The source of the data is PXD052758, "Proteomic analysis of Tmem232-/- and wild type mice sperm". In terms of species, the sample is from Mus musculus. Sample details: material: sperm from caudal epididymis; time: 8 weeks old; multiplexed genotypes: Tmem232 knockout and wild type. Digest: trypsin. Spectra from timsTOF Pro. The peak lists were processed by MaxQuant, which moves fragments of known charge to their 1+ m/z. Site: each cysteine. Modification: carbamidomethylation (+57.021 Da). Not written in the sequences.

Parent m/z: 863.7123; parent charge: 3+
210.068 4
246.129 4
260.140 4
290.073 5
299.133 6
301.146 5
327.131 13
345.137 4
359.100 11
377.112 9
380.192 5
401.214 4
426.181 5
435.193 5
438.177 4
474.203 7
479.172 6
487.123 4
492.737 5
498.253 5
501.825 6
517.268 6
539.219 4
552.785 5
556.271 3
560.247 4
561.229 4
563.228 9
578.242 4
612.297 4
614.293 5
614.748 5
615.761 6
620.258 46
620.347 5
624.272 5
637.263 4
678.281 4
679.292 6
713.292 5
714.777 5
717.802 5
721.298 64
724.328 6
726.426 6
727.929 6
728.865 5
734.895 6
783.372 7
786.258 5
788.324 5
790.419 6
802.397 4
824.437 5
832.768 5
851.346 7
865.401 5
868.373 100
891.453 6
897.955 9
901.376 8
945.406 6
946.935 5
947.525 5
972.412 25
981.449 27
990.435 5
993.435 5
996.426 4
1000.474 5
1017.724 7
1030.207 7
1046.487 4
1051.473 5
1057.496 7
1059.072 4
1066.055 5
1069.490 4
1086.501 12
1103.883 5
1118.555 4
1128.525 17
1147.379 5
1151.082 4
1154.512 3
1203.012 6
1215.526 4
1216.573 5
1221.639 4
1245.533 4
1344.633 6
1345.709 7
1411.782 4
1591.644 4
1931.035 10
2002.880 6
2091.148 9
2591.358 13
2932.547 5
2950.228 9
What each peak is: 868.373 is y8; 721.298 is y7; 620.258 is y6; 981.449 is y9; 972.412 is b8; 1128.525 is y10; 327.131 is b2; 359.100 is CES-18 internal; 563.228 is y5; 377.112 is CES internal; 901.376 is b7; 474.203 is b3; 851.346 is y8-17; 426.181 is y8-17^2+; 498.253 is PESAL internal; 1591.644 is b13-17; 1245.533 is b10
Matches:
* YYFNPESALCESFIFTGCGGNR | firm, 99%
Modifications: only the fixed ones; Molecular formula: C115H161N29O36S2; Calculated monoisotopic mass: 2588.1100 Da; Precursor mass error: +1.9 ppm; Source protein: KUNITZ5 (Spint5, Q32ZM2); Location: 65-86; Species: Mus musculus; Residues the ladder does not order: N4-S7, L9-C10, E11-S12, C18-R22